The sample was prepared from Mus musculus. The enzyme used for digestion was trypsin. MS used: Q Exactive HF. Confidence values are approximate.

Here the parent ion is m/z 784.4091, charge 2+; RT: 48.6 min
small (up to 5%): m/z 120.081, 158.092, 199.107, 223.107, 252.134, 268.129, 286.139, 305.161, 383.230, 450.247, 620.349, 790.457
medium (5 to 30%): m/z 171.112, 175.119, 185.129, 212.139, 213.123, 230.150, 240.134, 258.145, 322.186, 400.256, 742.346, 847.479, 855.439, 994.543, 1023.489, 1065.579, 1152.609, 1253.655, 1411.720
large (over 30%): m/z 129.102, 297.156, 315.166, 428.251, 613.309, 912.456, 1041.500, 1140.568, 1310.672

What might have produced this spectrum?
#1 [Carbamidomethyl]-VTGLVEGLEYQFR, 85%
#2 other, 15%

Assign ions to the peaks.
175.119 → y1
322.186 → y2
450.247 → y3
613.309 → y4
742.346 → y5
855.439 → y6
912.456 → y7
1041.500 → y8
1140.568 → y9
1253.655 → y10
1310.672 → y11
1411.720 → y12
258.145 → b2
315.166 → b3
428.251 → b4
158.092 → y1-NH3
305.161 → y2-NH3
1023.489 → y8-H2O
240.134 → b2-H2O
297.156 → b3-H2O
129.102 → a1
230.150 → a2
400.256 → a4
171.112 → int(GL)
268.129 → int(VEG-H2O)
286.139 → int(VEG)
120.081 → imm. F

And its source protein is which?
Titin (Ttn, A2ASS6), residues 30691 to 30703.

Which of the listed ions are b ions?
b2, b3 and b4.

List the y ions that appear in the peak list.
y1, y2, y3, y4, y5, y6, y7, y8, y9, y10, y11 and y12.

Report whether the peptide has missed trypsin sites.
No.